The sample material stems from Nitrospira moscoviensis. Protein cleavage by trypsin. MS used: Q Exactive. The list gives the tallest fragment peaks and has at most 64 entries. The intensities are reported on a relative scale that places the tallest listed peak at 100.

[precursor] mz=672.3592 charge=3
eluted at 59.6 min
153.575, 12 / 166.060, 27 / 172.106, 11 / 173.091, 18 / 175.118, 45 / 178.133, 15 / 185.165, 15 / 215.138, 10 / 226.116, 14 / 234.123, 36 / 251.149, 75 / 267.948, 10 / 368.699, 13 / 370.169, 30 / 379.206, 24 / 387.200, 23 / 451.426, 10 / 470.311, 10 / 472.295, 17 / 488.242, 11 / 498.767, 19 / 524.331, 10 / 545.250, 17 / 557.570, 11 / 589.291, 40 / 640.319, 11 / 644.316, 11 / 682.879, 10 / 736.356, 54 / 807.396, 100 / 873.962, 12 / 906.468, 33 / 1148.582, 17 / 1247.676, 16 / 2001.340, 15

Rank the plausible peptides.
* LHQFNKVELVAFTTPDR (confidence 99%)

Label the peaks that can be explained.
807.396: y(7)
251.149: b(2)
736.356: y(6)
175.118: y(1)
589.291: y(5)
906.468: y(8)
370.169: y(3)-17
379.206: b(3)
387.200: y(3)
498.767: b(8)^2+
1148.582: y(10)
1247.676: y(11)
873.962: y(15)-18^2+
640.319: b(5)
488.242: y(4)